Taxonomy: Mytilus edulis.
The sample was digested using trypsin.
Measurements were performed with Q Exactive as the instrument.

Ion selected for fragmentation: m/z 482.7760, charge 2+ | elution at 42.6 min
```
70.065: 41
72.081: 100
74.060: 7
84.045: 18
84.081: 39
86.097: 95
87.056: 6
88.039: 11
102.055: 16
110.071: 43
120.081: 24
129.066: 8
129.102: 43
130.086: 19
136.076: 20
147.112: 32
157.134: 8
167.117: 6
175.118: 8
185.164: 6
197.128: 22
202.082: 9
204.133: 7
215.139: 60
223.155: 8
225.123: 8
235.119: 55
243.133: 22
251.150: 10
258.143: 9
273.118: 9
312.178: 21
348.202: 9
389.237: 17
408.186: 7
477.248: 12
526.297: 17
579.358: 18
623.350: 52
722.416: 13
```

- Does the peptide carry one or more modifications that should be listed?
  None.

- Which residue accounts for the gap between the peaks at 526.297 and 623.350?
  Between the peaks lies a gap of 97.053, matching proline (P), for which the residue mass is 97.053.

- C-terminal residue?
  Lysine, written K.

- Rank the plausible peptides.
  #1 EIVPHIEK (98%)

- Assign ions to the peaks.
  {"immonium V": 72.081, "immonium L/I": 86.097, "a2": 215.139, "int PH": 235.119, "y5": 623.350, "immonium H": 110.071, "y1-H2O": 129.102, "immonium P": 70.065, "immonium K-NH3": 84.081, "y1": 147.112, "b2": 243.133, "int VP": 197.128, "y5 2+": 312.178, "y1-NH3": 130.086, "immonium E-H2O": 84.045, "y4": 526.297, "y3": 389.237, "a1": 102.055, "y6": 722.416, "int PHIE": 477.248, "int HI": 251.150, "int PHI": 348.202, "y2-H2O": 258.143, "b2-H2O": 225.123, "int HI-CO": 223.155}

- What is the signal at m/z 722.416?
  The ion y6 accounts for m/z 722.416: the last 6 residues (VPHIEK), charge 1+.

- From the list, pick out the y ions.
  y1, y3, y4, y5 and y6.

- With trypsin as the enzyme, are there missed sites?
  None were missed.